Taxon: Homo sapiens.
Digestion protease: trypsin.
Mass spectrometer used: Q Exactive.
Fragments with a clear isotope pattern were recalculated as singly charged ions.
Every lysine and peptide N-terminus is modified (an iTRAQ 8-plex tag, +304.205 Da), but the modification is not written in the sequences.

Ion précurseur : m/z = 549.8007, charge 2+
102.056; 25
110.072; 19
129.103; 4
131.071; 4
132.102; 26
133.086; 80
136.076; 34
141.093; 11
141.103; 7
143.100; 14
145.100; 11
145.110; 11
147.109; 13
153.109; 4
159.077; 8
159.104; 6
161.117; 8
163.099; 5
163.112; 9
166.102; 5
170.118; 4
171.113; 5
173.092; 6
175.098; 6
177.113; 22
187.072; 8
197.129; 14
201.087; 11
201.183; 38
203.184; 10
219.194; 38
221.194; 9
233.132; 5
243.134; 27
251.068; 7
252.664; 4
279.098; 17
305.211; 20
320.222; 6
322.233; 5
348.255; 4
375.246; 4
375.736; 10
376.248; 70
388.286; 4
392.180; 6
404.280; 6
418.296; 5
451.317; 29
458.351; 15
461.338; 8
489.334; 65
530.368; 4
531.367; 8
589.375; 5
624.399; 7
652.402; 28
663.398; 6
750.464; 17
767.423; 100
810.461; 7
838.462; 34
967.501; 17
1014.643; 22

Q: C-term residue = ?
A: Leucine or isoleucine, symbol L/I.

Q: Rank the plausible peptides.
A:
1. ALYDAEL | 98%

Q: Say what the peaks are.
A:
ion	m/z
b4	767.423
b1	376.248
b2	489.334
imm Y	136.076
b5	838.462
b3	652.402
y2-18	243.134
y1	132.102
imm E	102.056
intact tag	305.211
internal-YD	279.098
b6	967.501
internal-AE	201.087
a2	461.338
internal-DA	187.072
internal-DA-28	159.077
a5	810.461
a3	624.399
internal-LYD	392.180
internal-AE-28	173.092
a1	348.255

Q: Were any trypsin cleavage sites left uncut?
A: No missed cleavages.